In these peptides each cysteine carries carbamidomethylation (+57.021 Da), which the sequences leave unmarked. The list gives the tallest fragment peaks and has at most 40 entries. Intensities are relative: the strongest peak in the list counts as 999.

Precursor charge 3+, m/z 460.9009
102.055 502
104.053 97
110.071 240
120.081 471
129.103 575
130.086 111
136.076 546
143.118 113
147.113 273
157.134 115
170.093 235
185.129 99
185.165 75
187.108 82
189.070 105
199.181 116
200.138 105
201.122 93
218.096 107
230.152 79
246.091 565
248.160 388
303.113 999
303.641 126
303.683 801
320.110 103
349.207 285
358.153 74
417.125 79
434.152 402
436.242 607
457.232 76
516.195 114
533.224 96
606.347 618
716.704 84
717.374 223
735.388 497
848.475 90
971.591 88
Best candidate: NMGMVIEGISTTK
Probability: 99%
Other possibilities: -
Modified residues: none | Chemical formula: C57H101N15O20S2 | Monoisotopic mass: 1379.6789 Da | Mass error: +1.4 ppm | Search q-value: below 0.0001 | Protein match: Glycerol-3-phosphate dehydrogenase [NAD(P)+] (gpsA, Q93D83) | Measured neutral mass: 1379.681 Da | Stretches of unproven order: N1-M2, G8-I9
Fragment matches: 102.055: immonium E, 104.053: immonium M, 129.103: y1-H2O, 130.086: y1-NH3, 147.113: y1, 189.070: int. MG, 201.122: int. IS, 218.096: a2, 230.152: y2-H2O, 246.091: b2, 248.160: y2, 303.113: b3, 320.110: int. MGM, 349.207: y3, 417.125: b4-NH3, 434.152: b4, 436.242: y4, 516.195: b5-NH3, 533.224: b5, 606.347: y6, 717.374: y7-H2O, 735.388: y7, 848.475: y8

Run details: Material from Streptococcus mutans serotype C was analysed. The sample: material: cytoplasmic membrane; medium: Terleckyj defined medium; genotype: wild type. Digest: trypsin. Instrument = Q Exactive HF.